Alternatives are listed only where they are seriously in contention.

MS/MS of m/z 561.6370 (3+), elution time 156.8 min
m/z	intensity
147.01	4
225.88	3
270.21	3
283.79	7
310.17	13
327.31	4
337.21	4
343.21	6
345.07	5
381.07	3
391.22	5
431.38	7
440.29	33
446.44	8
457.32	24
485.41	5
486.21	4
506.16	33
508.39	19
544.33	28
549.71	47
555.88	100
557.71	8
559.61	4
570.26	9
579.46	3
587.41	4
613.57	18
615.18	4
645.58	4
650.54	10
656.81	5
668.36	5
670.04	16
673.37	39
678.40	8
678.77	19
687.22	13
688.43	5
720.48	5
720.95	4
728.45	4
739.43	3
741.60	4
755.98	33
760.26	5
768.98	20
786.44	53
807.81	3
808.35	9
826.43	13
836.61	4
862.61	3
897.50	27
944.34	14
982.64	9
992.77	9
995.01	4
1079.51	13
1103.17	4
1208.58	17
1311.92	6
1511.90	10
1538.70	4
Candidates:
  ATATPLIASAIESFYK [high]
Modifications: none
Molecular formula: C78H123N17O24
Monoisotopic mass: 1681.8927 Da
Precursor error: -2.1 ppm
Cleavages seen: 12 of 15
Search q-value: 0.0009
Organism: Desulfonema magnum
Precursor neutral mass: 1681.889 Da
Fragment assignments: y1 147.01 | y2 310.17 | y3 457.32 | y4 544.33 | y5 673.37 | y5²⁺ 337.21 | y6 786.44 | y8 944.34 | y9²⁺ 508.39 | y12²⁺ 670.04 | y13²⁺ 720.48 | y14²⁺ 755.98 | b4 345.07 | b7 668.36 | b8 739.43 | b9 826.43 | b10 897.50 | b11²⁺ 506.16 | b12²⁺ 570.26 | b14²⁺ 687.22 | b15²⁺ 768.98 | b10-H2O²⁺ 440.29 | b13-H2O 1208.58 | b14-H2O²⁺ 678.40 | a11 982.64 | parent-H2O³⁺ 555.88

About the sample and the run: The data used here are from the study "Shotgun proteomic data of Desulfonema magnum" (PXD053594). Sample source (organism): Desulfonema magnum str. Montpellier. Experimental condition: material: cells; medium: 4-hydroxybenzoate; extract: whole-cell lysate, in-solution tryptic digest (shotgun). Digested with trypsin. MS used: Bruker Daltonics amaZon series. Fragment masses are of low resolution, good to about 0.5 m/z.